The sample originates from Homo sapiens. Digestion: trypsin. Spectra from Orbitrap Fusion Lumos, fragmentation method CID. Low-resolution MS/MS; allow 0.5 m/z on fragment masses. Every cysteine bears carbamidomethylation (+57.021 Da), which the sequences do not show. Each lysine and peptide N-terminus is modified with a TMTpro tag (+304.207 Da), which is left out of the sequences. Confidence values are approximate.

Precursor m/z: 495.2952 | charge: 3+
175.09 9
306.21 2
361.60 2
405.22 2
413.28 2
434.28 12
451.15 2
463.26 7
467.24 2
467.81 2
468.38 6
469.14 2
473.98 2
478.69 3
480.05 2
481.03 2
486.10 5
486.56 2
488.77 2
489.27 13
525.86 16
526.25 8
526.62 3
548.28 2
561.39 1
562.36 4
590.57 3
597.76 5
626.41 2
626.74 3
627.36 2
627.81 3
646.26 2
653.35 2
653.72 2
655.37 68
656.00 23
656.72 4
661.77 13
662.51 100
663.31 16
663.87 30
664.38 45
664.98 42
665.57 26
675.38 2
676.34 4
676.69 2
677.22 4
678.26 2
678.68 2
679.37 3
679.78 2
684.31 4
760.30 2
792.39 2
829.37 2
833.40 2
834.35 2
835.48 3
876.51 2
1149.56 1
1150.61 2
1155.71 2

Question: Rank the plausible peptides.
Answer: EAGISKDR
Chance of being right: 0.99

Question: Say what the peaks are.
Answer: 655.37 b7^2+ | 525.86 y7^2+ | 489.27 p-H2O^3+ | 434.28 b1 | 175.09 y1 | 562.36 b3 | 405.22 y4^2+ | 675.38 b4